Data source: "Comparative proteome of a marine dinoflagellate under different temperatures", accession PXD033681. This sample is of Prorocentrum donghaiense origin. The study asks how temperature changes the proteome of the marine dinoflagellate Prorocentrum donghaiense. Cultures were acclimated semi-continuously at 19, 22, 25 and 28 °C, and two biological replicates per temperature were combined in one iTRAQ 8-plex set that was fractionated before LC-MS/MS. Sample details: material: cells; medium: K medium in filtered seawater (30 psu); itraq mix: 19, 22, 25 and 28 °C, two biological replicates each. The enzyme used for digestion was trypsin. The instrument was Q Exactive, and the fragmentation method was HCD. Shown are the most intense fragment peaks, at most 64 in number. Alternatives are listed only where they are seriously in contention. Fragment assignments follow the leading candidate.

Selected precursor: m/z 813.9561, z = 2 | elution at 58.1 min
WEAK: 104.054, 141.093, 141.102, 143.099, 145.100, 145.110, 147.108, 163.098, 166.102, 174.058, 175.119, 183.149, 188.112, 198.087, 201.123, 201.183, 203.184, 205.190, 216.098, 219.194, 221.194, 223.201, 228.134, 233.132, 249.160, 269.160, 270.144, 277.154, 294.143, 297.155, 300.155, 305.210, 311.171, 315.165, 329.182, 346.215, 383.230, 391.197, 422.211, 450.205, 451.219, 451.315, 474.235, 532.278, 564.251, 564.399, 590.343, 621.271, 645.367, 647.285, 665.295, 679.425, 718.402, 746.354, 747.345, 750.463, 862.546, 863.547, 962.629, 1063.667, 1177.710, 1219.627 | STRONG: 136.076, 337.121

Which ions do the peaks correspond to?
451.315 [y1], 564.399 [y2], 679.425 [y3], 750.463 [y4], 863.547 [y5], 962.629 [y6], 1063.667 [y7], 1177.710 [y8], 174.058 [b1], 337.121 [b2], 450.205 [b3], 564.251 [b4], 665.295 [b5], 647.285 [b5-H2O], 746.354 [b6-H2O], 747.345 [b6-NH3], 422.211 [a3], 198.087 [int(NT-H2O)], 201.123 [int(TV)], 216.098 [int(NT)], 228.134 [int(LN)], 249.160 [int(YL-CO)], 277.154 [int(YL)], 297.155 [int(NTV-H2O)], 300.155 [int(LAD)], 311.171 [int(LNT-H2O)], 315.165 [int(NTV)], 329.182 [int(LNT)], 391.197 [int(YLN)], 104.054 [imm. M], 136.076 [imm. Y], 305.210 [cleaved tag]

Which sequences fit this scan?
1. [Acetyl]-MYLNTVLADIK[iTRAQ8plex] (0.99)

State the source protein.
Uncharacterized protein (PCOR1329_LOCUS53343, A0ABN9V2C1, Prorocentrum cordatum), residues 1 to 11.